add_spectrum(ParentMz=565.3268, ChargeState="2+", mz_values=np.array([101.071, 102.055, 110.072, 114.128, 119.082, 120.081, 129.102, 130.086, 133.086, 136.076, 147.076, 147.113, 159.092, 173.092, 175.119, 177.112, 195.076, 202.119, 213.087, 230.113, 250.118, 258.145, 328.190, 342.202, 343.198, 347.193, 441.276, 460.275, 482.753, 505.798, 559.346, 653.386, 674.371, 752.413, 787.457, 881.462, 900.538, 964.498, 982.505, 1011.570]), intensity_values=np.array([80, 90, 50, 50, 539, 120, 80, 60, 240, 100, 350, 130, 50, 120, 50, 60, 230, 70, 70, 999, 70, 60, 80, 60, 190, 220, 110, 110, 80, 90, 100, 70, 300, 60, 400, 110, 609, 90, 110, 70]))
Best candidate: no peptide assigned
Measured neutral mass: 1128.639 Da

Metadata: Digestion was done with trypsin. The data come from Q Exactive.